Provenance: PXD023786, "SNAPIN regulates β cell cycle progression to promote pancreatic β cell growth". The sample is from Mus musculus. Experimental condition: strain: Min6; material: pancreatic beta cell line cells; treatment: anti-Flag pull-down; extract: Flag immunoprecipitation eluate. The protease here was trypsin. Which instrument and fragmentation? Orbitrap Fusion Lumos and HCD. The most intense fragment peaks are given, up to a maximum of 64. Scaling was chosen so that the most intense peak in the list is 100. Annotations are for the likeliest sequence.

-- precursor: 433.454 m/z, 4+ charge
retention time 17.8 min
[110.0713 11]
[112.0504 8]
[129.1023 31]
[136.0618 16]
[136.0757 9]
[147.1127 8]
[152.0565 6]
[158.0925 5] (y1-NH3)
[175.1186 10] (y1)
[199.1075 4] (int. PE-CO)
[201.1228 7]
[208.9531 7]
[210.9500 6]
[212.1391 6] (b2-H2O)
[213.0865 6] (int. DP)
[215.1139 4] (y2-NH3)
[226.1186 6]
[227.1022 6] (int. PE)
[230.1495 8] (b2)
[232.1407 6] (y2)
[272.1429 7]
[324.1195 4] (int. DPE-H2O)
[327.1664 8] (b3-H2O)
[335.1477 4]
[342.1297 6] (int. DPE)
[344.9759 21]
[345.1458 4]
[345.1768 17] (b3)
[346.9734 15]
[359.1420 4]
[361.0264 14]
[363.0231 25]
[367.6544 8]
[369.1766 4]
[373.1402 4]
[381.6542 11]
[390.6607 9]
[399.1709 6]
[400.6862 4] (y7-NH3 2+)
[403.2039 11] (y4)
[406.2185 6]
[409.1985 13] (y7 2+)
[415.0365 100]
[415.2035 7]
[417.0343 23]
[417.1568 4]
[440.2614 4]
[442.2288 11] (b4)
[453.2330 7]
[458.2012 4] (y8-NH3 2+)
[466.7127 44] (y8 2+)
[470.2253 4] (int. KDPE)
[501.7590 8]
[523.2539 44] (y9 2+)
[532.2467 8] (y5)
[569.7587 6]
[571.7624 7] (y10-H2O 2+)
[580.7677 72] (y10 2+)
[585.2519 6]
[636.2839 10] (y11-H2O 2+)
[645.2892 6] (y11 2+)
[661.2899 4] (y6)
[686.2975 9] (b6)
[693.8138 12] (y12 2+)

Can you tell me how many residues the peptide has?
Number of residues: 15.

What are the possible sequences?
TKDPEDLDREEGNGR 98%